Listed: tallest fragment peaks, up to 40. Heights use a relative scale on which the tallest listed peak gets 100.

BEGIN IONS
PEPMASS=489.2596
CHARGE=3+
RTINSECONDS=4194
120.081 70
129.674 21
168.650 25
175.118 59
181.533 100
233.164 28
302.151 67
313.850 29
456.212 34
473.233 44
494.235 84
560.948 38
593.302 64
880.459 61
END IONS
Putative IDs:
* TASNVISSIVFGDR (strong, 90%)
Theoretical neutral mass: 1464.7573 Da
Error: -0.2 ppm
Intensity explained: 49%
Bond coverage: 4 of 13
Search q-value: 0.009
Species: Mus musculus
Observed mass: 1464.757 Da
Residues the ladder does not order: T1-V5, I6-I9, F11-D13
Peak labels: 175.12 = y1, 494.24 = y4, 593.30 = y5, 473.23 = b5, 456.21 = b5-NH3, 120.08 = F immonium

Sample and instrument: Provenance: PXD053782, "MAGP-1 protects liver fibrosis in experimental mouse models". Taxon: Mus musculus. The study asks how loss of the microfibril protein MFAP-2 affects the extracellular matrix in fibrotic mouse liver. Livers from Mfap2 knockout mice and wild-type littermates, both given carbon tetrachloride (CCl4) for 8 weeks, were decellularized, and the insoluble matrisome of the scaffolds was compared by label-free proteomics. The sample: material: liver extracellular matrix scaffold; genotype: wild type (Mfap2+/+ littermate); treatment: carbon tetrachloride (CCl4) injection; time: 8 weeks of CCl4; extract: decellularized insoluble matrix, in-solution digest. Digestion: trypsin. Instrument = LTQ Orbitrap Elite; fragmentation = HCD.